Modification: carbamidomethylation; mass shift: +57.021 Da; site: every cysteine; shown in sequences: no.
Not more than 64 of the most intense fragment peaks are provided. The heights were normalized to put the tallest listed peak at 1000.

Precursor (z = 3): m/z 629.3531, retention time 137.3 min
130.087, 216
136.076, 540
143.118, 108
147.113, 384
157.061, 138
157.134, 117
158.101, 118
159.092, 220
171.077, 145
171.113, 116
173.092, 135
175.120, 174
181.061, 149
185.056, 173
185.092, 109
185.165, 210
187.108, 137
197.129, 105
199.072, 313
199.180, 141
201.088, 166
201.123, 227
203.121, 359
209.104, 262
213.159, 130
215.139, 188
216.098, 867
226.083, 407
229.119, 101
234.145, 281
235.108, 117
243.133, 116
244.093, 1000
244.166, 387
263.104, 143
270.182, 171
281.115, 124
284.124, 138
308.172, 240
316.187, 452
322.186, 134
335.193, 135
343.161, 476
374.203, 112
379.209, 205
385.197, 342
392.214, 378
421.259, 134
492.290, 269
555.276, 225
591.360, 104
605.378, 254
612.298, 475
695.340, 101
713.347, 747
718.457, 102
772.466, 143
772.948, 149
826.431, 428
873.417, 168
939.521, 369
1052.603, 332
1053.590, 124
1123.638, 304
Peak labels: y1 = 147.113 | y2 = 234.145 | y3 = 335.193 | y4 = 392.214 | y5 = 555.276 | y6 = 612.298 | y7 = 713.347 | y8 = 826.431 | y9 = 939.521 | y10 = 1052.603 | y11 = 1123.638 | b2 = 244.093 | b3 = 343.161 | y1-NH3 = 130.087 | y4-H2O = 374.203 | y7-H2O = 695.340 | b2-H2O = 226.083 | a2 = 216.098 | internal IG-CO = 143.118 | internal IG = 171.113 | internal VI-CO = 185.165 | internal IT-H2O = 197.129 | internal EV-CO = 201.123 | internal HA = 209.104 | internal VI = 213.159 | internal IT = 215.139 | internal EV = 229.119 | internal VIG = 270.182 | internal GLH = 308.172 | internal LHA = 322.186 | internal GLHA = 379.209 | internal IGLH = 421.259 | imm Y = 136.076
Hits:
1. NEVIGLHALLITGYGTSK [0.99]
Monoisotopic mass: 1885.0309 Da; Mass error: +3.5 ppm; Share of listed intensity explained: 64%; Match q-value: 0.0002; Stretches of unproven order: N1-E2, I4-H7

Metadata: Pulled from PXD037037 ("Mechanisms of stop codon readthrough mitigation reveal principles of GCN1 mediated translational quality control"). The study's record names Caenorhabditis elegans and Homo sapiens. Cleavage enzyme: trypsin. Data were collected with HCD fragmentation on Q Exactive HF.